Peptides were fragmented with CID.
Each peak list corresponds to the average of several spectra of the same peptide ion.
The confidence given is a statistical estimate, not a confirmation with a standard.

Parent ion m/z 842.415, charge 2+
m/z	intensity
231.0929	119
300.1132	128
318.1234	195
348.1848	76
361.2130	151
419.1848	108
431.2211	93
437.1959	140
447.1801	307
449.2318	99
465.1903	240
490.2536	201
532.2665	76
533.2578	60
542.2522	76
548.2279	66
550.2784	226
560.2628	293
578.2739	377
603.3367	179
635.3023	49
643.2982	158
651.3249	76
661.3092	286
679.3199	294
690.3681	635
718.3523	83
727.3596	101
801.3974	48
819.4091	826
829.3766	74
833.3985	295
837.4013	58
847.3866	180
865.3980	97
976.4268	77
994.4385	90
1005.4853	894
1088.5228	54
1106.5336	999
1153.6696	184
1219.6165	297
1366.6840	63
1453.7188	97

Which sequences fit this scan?
TESFLTWESLESVR
Chance of being right: 99%
Next best: n/a

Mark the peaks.
231.0929 (b_2) | 300.1132 (b_3-H2O) | 318.1234 (b_3) | 348.1848 (SFL internal) | 361.2130 (y_3) | 437.1959 (a_4) | 447.1801 (b_4-H2O) | 449.2318 (SFLT internal) | 465.1903 (b_4) | 490.2536 (y_4) | 550.2784 (a_5) | 560.2628 (b_5-H2O) | 578.2739 (b_5) | 603.3367 (y_5) | 651.3249 (a_6) | 661.3092 (b_6-H2O) | 679.3199 (b_6) | 690.3681 (y_6) | 718.3523 (y_12-H2O 2+) | 727.3596 (y_12 2+) | 801.3974 (y_7-H2O) | 819.4091 (y_7) | 833.3985 (prec-H2O 2+) | 837.4013 (a_7) | 847.3866 (b_7-H2O) | 865.3980 (b_7) | 976.4268 (b_8-H2O) | 994.4385 (b_8) | 1005.4853 (y_8) | 1088.5228 (y_9-H2O) | 1106.5336 (y_9) | 1219.6165 (y_10) | 1366.6840 (y_11) | 1453.7188 (y_12)